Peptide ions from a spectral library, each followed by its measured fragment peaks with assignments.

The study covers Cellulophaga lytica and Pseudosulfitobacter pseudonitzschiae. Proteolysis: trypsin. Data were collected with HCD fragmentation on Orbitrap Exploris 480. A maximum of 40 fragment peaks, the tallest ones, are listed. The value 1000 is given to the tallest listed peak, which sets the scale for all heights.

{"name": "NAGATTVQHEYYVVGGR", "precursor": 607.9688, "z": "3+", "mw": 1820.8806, "peak_list": [[818.909, 1000, "y15^2"], [158.093, 873, "a2"], [186.088, 604, "b2"], [1079.527, 580, "y9"], [942.469, 435, "y8"], [754.879, 426, "y13^2"], [813.426, 399, "y7"], [1207.589, 394, "y10"], [930.528, 367], [285.135, 349], [859.419, 329], [540.270, 309, "y9^2"], [704.360, 288, "y12^2"], [598.826, 278], [388.231, 251, "y4"], [289.162, 235, "y3"], [650.364, 229, "y6"], [487.299, 217, "y5"], [141.066, 215], [790.393, 204, "y14^2"], [595.787, 195, "y10-NH3^2"], [595.291, 178, "y10-H2O^2"], [243.109, 176, "b3"], [534.297, 159], [704.852, 156], [653.831, 155, "y11^2"], [854.426, 149, "y16^2"], [110.071, 140, "immonium H"], [129.102, 136], [113.071, 123], [313.151, 121], [604.295, 119, "y10^2"], [809.897, 116, "y15-H2O^2"], [850.411, 110], [525.293, 106], [776.432, 103], [136.076, 99, "immonium Y"], [829.478, 94], [412.223, 90], [746.378, 82]]}
Probability: 99%